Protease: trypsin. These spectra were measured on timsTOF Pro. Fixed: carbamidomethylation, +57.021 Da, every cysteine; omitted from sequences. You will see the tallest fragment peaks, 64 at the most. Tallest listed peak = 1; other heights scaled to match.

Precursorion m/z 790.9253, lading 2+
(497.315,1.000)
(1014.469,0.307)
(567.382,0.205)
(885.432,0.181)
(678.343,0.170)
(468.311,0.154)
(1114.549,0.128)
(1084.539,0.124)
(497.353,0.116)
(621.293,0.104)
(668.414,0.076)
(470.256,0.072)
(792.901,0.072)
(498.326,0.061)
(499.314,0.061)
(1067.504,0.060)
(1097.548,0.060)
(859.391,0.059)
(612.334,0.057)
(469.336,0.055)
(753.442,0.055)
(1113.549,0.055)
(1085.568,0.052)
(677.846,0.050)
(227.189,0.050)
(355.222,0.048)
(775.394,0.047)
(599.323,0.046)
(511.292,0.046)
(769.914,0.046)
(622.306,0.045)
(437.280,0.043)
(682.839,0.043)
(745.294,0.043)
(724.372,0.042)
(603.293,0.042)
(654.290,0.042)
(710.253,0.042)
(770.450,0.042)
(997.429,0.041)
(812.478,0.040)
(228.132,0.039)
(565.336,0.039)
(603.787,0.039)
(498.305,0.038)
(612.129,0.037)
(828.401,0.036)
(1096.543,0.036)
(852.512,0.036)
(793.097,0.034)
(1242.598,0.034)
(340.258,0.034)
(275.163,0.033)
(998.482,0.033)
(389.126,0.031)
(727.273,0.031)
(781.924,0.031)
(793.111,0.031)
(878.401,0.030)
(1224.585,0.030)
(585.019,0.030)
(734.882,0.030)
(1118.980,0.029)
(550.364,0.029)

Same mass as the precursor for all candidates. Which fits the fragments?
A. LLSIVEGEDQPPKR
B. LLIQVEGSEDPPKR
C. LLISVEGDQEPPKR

The answer is LLIQVEGSEDPPKR, option B. Matched b and y ions by option: 3 for A, 10 for B and 4 for C.

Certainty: near certain, 99%
Fragment annotation: 228.132 [internal-QV], 340.258 [b3], 389.126 [internal-GSED], 468.311 [b4], 470.256 [internal-IQVE], 497.315 [y4], 567.382 [b5], 612.334 [y5], 677.846 [y12^2], 753.442 [b7], 781.924 [prec-H2O^2], 885.432 [y8], 1014.469 [y9], 1067.504 [b10-NH3], 1084.539 [b10], 1113.549 [y10], 1224.585 [y11-NH3]